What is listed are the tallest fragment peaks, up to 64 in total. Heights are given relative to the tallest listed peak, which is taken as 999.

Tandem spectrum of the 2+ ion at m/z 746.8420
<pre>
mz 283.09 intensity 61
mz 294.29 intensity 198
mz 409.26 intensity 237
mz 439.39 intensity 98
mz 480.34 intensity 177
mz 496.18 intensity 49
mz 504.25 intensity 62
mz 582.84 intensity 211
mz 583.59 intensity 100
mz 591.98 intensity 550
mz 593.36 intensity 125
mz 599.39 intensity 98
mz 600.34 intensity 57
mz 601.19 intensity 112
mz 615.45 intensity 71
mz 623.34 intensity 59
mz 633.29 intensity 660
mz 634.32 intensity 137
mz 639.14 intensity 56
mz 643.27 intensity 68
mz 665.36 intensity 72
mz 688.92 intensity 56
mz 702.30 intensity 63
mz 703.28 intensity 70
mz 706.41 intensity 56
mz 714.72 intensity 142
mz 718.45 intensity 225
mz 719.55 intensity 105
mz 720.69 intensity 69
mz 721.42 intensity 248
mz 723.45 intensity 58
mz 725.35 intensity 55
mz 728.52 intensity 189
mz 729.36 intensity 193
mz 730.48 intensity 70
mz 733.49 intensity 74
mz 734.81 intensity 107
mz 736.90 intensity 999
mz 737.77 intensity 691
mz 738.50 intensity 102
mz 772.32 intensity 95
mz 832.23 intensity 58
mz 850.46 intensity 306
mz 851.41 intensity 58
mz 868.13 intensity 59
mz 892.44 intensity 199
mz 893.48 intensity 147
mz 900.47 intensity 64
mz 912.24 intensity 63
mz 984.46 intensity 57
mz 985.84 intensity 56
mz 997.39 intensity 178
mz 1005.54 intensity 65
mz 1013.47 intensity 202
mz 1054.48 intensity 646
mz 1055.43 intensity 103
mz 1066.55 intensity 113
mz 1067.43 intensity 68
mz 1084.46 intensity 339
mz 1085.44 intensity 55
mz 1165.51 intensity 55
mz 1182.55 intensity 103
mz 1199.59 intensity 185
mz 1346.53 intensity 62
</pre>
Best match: YFQGFEQLADM[Oxidation]K
Match probability: 99%
PTMs: oxidation on M11 | Monoisotopic mass: 1491.6704 Da | Error: -0.6 ppm | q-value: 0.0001 | Stretches of unproven order: none
Assignments:
294.29: y2
409.26: y3
480.34: y4
593.36: y5
721.42: y6
850.46: y7
997.39: y8
1054.48: y9
591.98: y10^2
665.36: y11^2
439.39: b3
496.18: b4
643.27: b5
772.32: b6
900.47: b7
1013.47: b8
1084.46: b9
1199.59: b10
1346.53: b11
703.28: y6-H2O
1165.51: y10-NH3
582.84: y10-H2O^2
1066.55: b9-H2O
283.09: a2
615.45: a5
1182.55: y10 or b10-NH3
851.41: y7+i
1055.43: y9+i
1085.44: b9+i

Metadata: The study covers Bathymodiolus thermophilus and Bathymodiolus azoricus. Sample details: material: gill tissue. Digest: trypsin. Fragments were measured at unit resolution, so match them within 0.5 m/z.